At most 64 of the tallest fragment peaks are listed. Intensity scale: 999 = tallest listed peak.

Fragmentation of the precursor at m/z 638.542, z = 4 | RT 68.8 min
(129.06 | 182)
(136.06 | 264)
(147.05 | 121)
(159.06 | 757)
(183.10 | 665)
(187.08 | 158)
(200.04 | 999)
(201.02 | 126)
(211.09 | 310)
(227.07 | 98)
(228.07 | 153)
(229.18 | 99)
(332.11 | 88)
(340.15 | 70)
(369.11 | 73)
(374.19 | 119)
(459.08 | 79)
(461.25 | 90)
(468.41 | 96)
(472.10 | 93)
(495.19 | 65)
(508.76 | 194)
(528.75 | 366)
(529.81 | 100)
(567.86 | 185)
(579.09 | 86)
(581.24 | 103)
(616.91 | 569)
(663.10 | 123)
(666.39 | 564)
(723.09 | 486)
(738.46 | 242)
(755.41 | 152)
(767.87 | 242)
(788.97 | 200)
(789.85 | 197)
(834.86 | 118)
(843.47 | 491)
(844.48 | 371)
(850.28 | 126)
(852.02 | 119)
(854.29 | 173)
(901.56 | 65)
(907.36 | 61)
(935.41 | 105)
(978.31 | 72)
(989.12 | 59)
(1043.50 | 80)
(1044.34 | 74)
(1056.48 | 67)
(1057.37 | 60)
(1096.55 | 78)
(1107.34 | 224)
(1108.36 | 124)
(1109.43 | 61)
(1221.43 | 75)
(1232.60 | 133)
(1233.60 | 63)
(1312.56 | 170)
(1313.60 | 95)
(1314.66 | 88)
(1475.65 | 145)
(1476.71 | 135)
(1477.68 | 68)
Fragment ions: 147.05 (y(1)), 508.76 (y(8) 2+), 616.91 (y(10) 2+), 666.39 (y(11) 2+), 723.09 (y(12) 2+), 852.02 (y(14) 2+), 187.08 (b(2)), 978.31 (b(8)), 1107.34 (b(9)), 129.06 (y(1)-H2O), 159.06 (a(2)), 1232.60 (y(10) or y(20) 2+), 1108.36 (b(9) isotope)
Assignment: SVDRM[+15.9949]EDEELVSEFRTFCQSK (99%)
Chemical formula: C106H167N29O40S2
Calculated monoisotopic mass: 2550.1367 Da
Explained intensity: 31%
Bonds covered: 8 of 20
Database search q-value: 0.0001
Protein match: acetyl-CoA carboxylase (LOC108715603, A0A1L8HZX3)
Protein positions: 1397-1417
Residues the ladder does not order: S1-V2, D3-D7, S12-E13, F14-S20

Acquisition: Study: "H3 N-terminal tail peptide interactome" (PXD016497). Biological source: Xenopus laevis. Conditions of this sample: material: egg extract; extract: biotinylated H3.3 N-terminal tail peptide pull-down, streptavidin beads. For digestion, trypsin was used. The fragmentation method was HCD, and the measurements were made on Orbitrap Fusion. Fragment masses are of low resolution, good to about 0.5 m/z.